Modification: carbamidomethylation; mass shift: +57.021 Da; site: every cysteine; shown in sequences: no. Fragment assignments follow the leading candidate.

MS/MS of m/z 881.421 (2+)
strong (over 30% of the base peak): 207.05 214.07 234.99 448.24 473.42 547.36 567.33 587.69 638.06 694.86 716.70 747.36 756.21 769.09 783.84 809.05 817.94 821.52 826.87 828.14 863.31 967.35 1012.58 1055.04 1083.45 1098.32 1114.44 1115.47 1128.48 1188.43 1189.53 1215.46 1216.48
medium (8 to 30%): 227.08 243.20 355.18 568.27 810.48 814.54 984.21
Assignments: 1215.46 -> y11, 234.99 -> b2, 1114.44 -> y10, 448.24 -> b4, 207.05 -> a2, 1216.48 -> y11 isotope, 967.35 -> y9, 638.06 -> y6, 567.33 -> y5, 547.36 -> b5, 1115.47 -> y10 isotope
Possible peptides:
1. YAVNVTFEEAAFGTDK, probability 0.90
Elemental formula: C80H116N18O27 | Explained intensity: 36% | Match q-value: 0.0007 | From protein: Chaperone protein DnaJ (dnaJ, D6GR88) | Position in protein: 123-138

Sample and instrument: Organism(s): Filifactor alocis. Conditions of this sample: material: cells; medium: fastidious anaerobe agar; time: 3 days; extract: tryptic digest (PreOmics iST). Protease for the digest: trypsin. Spectra were recorded on Orbitrap Fusion using HCD fragmentation. MS2 resolution: low (0.5 m/z tolerance).